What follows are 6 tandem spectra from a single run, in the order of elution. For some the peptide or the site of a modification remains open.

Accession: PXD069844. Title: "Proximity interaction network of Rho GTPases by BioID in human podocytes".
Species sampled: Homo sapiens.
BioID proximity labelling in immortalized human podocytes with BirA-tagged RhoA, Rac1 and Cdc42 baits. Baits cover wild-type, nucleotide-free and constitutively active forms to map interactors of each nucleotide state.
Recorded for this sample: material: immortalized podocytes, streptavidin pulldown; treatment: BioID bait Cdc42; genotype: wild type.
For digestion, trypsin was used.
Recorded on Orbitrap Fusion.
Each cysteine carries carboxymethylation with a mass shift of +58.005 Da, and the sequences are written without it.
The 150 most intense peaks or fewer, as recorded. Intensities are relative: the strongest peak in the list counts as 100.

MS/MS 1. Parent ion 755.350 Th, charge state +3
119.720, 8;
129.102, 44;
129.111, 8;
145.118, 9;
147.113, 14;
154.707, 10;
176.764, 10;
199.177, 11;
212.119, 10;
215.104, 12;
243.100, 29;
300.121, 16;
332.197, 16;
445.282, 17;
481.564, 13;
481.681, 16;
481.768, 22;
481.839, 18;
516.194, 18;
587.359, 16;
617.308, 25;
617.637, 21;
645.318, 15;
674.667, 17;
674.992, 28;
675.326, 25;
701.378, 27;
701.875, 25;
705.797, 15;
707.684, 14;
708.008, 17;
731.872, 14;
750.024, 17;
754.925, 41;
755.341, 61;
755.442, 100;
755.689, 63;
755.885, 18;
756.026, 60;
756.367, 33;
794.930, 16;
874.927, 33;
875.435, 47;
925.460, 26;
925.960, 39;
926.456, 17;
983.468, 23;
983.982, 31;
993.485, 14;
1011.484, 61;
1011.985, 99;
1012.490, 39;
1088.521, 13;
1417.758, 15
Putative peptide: (fo)-DVGDTCSVGKKDEEQAALGQK
Chance of being right: 0.80
Other contenders: n/a
What each peak is: 147.113 [y1], 332.197 [y3], 445.282 [y4], 587.359 [y6], 1088.521 [y10], 701.378 [y13²⁺], 874.927 [y16²⁺], 925.460 [y17²⁺], 1011.484 [y19²⁺], 707.684 [y20³⁺], 243.100 [b2], 300.121 [b3], 516.194 [b5], 129.102 [y1-H2O], 215.104 [a2], 701.875 [y13²⁺ 13C], 875.435 [y16²⁺ 13C], 925.960 [y17²⁺ 13C], 926.456 [y17²⁺ 13C2], 1011.985 [y19²⁺ 13C], 1012.490 [y19²⁺ 13C2]

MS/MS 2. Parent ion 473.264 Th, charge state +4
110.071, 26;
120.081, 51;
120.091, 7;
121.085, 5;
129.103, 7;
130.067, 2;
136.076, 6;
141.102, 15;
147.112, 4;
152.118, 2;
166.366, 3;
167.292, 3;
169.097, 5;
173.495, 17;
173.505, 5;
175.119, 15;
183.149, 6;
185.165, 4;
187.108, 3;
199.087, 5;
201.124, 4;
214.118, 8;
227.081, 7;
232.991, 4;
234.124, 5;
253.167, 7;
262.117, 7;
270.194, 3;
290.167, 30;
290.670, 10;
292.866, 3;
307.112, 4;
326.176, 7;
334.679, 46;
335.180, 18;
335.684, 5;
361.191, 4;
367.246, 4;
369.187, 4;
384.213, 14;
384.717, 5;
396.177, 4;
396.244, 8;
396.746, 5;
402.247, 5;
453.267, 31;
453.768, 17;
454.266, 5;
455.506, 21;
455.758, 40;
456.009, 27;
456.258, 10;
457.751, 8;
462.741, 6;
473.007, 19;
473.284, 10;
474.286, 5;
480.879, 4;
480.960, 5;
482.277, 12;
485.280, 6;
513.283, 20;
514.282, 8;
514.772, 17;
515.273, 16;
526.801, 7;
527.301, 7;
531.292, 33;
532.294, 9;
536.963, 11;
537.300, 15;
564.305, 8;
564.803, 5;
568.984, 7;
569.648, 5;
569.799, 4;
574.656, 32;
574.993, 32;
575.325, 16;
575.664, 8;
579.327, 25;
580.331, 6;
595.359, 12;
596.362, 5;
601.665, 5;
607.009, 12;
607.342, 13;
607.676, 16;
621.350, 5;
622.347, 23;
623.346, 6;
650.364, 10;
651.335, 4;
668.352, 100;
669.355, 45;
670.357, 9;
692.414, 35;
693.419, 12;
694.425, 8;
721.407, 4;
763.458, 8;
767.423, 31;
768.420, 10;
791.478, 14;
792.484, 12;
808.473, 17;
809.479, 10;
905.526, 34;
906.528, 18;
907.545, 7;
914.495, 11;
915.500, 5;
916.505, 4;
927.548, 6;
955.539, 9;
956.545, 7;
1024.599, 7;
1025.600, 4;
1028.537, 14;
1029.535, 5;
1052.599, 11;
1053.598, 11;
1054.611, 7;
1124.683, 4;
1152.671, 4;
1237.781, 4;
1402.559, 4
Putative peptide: APIRPDIVNFVHT(fo)NLR
Chance of being right: 0.90
Other contenders: n/a
PTMs: formylation on T13
Bond coverage: 12 of 15
Order taken from the database: R4-D6, N14-L15
What each peak is: 175.119 [y1], 402.247 [y3], 531.292 [y4], 668.352 [y5], 334.679 [y5²⁺], 767.423 [y6], 384.213 [y6²⁺], 914.495 [y7], 457.751 [y7²⁺], 1028.537 [y8], 514.772 [y8²⁺], 564.305 [y9²⁺], 536.963 [y13³⁺], 574.656 [y14³⁺], 607.009 [y15³⁺], 455.506 [y15⁴⁺], 169.097 [b2], 650.364 [b6], 763.458 [b7], 270.194 [y2-H2O], 513.283 [y4-H2O], 651.335 [y5-NH3], 141.102 [a2], 214.118 [VN internal], 361.191 [VNF internal], 367.246 [PIR internal], 482.277 [IRPD internal], 579.327 [PIRPD internal], 692.414 [PIRPDI internal], 110.071 [imm H], 120.081 [imm F], 121.085 [imm F 13C], 335.180 [y5²⁺ 13C], 335.684 [y5²⁺ 13C2], 384.717 [y6²⁺ 13C], 455.758 [y15⁴⁺ 13C], 456.009 [y15⁴⁺ 13C2], 456.258 [y15⁴⁺ 13C3], 514.282 [y4-H2O 13C], 515.273 [y8²⁺ 13C], 532.294 [y4 13C], 537.300 [y13³⁺ 13C], 564.803 [y9²⁺ 13C], 574.993 [y14³⁺ 13C], 575.325 [y14³⁺ 13C2], 575.664 [y14³⁺ 13C3], 580.331 [PIRPD internal 13C], 607.342 [y15³⁺ 13C], 607.676 [y15³⁺ 13C2], 669.355 [y5 13C], 670.357 [y5 13C2], 693.419 [PIRPDI internal 13C], 694.425 [PIRPDI internal 13C2], 768.420 [y6 13C], 915.500 [y7 13C], 916.505 [y7 13C2], 1029.535 [y8 13C]

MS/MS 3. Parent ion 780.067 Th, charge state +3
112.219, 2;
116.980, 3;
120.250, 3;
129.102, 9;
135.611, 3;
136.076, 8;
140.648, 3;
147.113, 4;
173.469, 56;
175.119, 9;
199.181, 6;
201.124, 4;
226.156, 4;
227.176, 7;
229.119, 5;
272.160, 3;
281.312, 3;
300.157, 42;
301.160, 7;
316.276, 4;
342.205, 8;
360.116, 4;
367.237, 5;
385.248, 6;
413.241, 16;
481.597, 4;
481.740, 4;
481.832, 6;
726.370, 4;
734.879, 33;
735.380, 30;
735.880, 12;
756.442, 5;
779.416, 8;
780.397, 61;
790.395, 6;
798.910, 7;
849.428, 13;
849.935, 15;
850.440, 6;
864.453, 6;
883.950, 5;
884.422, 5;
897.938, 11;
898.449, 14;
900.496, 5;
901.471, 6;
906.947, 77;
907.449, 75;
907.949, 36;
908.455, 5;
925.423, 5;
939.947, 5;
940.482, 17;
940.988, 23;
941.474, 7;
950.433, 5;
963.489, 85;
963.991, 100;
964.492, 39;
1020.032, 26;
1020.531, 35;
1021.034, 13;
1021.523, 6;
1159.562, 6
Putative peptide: ADLLLS(fo)TQPGREEGSPLELER
Chance of being right: 0.40
Other contenders: n/a
What each peak is: 175.119 [y1], 756.442 [y6], 900.496 [y8], 734.879 [y13²⁺], 798.910 [y14²⁺], 849.428 [y15²⁺], 906.947 [y16²⁺], 963.489 [y17²⁺], 1020.032 [y18²⁺], 300.157 [b3], 413.241 [b4], 726.370 [y13-NH3²⁺], 790.395 [y14-NH3²⁺], 897.938 [y16-H2O²⁺], 898.449 [y16-NH3²⁺], 272.160 [a3], 385.248 [a4], 199.181 [LL-CO internal], 201.124 [DL-CO internal], 227.176 [LL internal], 229.119 [DL internal], 342.205 [DLL internal], 301.160 [b3 13C], 735.380 [y13²⁺ 13C], 735.880 [y13²⁺ 13C2], 849.935 [y15²⁺ 13C], 850.440 [y15²⁺ 13C2], 907.449 [y16²⁺ 13C], 907.949 [y16²⁺ 13C2], 908.455 [y16²⁺ 13C3], 963.991 [y17²⁺ 13C], 964.492 [y17²⁺ 13C2], 1020.531 [y18²⁺ 13C], 1021.034 [y18²⁺ 13C2]

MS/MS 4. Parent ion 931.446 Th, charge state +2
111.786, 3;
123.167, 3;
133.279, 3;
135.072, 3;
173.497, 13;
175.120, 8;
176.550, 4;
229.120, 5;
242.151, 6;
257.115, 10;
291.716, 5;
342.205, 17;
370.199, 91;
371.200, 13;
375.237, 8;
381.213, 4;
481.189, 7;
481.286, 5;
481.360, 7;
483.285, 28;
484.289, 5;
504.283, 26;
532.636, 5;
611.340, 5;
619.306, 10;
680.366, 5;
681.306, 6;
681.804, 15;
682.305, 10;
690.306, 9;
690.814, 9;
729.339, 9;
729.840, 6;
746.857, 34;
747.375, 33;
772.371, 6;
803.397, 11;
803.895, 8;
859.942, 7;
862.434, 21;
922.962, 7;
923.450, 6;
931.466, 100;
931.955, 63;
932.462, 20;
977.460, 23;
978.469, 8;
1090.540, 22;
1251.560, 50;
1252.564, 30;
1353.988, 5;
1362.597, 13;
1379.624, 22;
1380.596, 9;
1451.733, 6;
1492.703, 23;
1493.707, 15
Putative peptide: (fo)-DLILQCLDDKDESIR
Chance of being right: 0.90
Other contenders: n/a
PTMs: formylation on the N-terminus
Bond coverage: 12 of 14
Order taken from the database: D9-K10, S13-I14
What each peak is: 175.120 [y1], 375.237 [y3], 504.283 [y4], 619.306 [y5], 862.434 [y7], 977.460 [y8], 1090.540 [y9], 1251.560 [y10], 1379.624 [y11], 690.306 [y11²⁺], 1492.703 [y12], 746.857 [y12²⁺], 803.397 [y13²⁺], 859.942 [y14²⁺], 257.115 [b2], 370.199 [b3], 483.285 [b4], 611.340 [b5], 1362.597 [y11-NH3], 681.306 [y11-H2O²⁺], 681.804 [y11-NH3²⁺], 229.120 [a2], 342.205 [a3], 242.151 [LQ internal], 371.200 [b3 13C], 484.289 [b4 13C], 682.305 [y11-NH3²⁺ 13C], 690.814 [y11²⁺ 13C], 803.895 [y13²⁺ 13C], 978.469 [y8 13C], 1252.564 [y10 13C], 1493.707 [y12 13C]

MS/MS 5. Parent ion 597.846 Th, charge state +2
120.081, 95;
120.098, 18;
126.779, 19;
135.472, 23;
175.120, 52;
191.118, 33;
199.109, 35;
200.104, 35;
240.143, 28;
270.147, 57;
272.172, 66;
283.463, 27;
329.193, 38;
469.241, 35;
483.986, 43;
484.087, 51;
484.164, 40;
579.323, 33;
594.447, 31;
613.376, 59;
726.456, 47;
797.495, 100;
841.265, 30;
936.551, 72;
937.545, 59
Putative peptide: (fo)-AVAQALEVIPR
Chance of being right: 0.85
Other contenders: n/a
PTMs: formylation on the N-terminus
Bond coverage: 7 of 10
Order taken from the database: A1-V2, E7-I9
What each peak is: 175.120 [y1], 272.172 [y2], 613.376 [y5], 726.456 [y6], 797.495 [y7], 199.109 [b2], 270.147 [b3], 469.241 [b5], 200.104 [AQ internal]

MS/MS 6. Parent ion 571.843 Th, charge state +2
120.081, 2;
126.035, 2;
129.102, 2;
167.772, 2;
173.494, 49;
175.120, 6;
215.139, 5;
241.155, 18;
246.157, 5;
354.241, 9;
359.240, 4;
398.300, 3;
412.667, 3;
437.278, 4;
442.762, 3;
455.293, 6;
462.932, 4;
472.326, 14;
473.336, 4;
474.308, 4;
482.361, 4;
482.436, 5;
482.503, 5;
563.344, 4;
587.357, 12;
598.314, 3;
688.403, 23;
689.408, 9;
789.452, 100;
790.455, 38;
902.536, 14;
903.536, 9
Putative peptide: (fo)-VLITTDLLAR
Chance of being right: 0.85
Other contenders: n/a
PTMs: formylation on the N-terminus
Bond coverage: 8 of 9
Order taken from the database: V1-L2
What each peak is: 175.120 [y1], 246.157 [y2], 359.240 [y3], 472.326 [y4], 587.357 [y5], 688.403 [y6], 789.452 [y7], 902.536 [y8], 241.155 [b2], 354.241 [b3], 455.293 [b4], 442.762 [y8-H2O²⁺], 437.278 [b4-H2O], 215.139 [IT internal], 689.408 [y6 13C], 790.455 [y7 13C], 903.536 [y8 13C]